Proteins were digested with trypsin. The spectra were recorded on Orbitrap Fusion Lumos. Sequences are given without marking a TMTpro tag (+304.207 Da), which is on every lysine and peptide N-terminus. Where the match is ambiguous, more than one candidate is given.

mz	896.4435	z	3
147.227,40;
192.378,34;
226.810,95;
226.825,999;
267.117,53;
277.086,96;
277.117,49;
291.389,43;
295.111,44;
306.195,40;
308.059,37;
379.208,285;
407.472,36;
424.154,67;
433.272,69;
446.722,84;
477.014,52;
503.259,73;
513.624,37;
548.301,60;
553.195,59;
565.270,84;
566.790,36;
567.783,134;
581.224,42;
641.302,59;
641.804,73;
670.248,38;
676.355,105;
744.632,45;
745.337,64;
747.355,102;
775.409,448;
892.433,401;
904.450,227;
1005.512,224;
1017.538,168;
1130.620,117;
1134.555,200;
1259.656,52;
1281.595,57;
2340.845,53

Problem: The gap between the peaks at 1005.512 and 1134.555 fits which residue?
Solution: Peak-to-peak difference 129.043; matches glutamate (E), residue mass 129.043.

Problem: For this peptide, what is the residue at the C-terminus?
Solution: The residue is arginine (R).

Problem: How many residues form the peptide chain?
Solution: Peptide length = 20 residues.

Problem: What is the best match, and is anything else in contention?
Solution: {"QDQTDIEM[Oxidation]FELLEPIADGFR": "99%"}

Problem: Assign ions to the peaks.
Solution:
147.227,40 ?;
192.378,34 ?;
226.810,95 ?;
226.825,999 ?;
267.117,53 int. M[Oxidation]F-CO;
277.086,96 int. EM[Oxidation];
277.117,49 int. FE;
291.389,43 ?;
295.111,44 int. M[Oxidation]F;
306.195,40 ?;
308.059,37 ?;
379.208,285 y3+;
407.472,36 ?;
424.154,67 int. EM[Oxidation]F;
433.272,69 b1+;
446.722,84 ?;
477.014,52 ?;
503.259,73 ?;
513.624,37 ?;
548.301,60 b2+;
553.195,59 int. EM[Oxidation]FE;
565.270,84 y5+;
566.790,36 ?;
567.783,134 ?;
581.224,42 ?;
641.302,59 ?;
641.804,73 ?;
670.248,38 ?;
676.355,105 b3+;
744.632,45 ?;
745.337,64 ?;
747.355,102 ?;
775.409,448 y7+;
892.433,401 b5+;
904.450,227 y8+;
1005.512,224 b6+;
1017.538,168 y9+;
1130.620,117 y10+;
1134.555,200 b7+;
1259.656,52 y11+;
1281.595,57 b8+;
2340.845,53 ?

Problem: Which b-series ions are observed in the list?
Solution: b1, b2, b3, b5, b6, b7 and b8.

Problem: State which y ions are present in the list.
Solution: y3, y5, y7, y8, y9, y10 and y11.

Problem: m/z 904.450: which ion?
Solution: Peak m/z 904.450 -> y8+: the last 8 residues (EPIADGFR), charge 1+.

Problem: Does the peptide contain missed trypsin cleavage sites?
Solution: None were missed.